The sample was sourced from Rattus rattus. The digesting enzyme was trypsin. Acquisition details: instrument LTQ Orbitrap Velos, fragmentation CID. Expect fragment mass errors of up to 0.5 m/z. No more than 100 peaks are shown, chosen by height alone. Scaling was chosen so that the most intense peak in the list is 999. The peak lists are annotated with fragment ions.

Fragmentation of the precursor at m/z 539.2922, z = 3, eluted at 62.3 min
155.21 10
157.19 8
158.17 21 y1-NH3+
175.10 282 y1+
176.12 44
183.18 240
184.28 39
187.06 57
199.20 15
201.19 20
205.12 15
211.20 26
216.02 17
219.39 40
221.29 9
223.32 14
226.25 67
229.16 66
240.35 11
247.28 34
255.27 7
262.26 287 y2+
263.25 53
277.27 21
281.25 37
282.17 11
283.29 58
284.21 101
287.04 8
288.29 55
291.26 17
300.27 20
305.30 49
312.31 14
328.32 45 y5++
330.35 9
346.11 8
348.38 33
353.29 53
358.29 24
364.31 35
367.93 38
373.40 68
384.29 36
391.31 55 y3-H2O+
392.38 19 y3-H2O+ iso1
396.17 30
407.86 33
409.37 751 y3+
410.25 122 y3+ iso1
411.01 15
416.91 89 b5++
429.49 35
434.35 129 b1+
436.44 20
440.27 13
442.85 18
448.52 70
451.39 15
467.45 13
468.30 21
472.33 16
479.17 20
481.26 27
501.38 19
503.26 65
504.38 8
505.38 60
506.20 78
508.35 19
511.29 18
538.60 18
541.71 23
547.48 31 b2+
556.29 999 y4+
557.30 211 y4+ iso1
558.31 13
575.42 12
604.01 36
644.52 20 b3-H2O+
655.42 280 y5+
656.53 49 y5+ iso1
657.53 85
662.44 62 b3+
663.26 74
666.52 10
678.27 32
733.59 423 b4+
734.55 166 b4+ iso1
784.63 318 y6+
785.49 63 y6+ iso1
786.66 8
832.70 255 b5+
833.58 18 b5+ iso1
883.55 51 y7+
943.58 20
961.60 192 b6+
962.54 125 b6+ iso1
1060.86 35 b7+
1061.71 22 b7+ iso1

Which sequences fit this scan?
* (itraq8)-ELDAVEVFFSR (near certain, 99%)

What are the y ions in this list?
y1, y2, y3, y4, y5, y6 and y7.

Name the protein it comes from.
Alpha/beta hydrolase domain-containing protein 17C (Abhd17c, B5DFK7, Rattus norvegicus), residues 94 to 104.

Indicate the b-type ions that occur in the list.
b1, b2, b3, b4, b5, b6 and b7.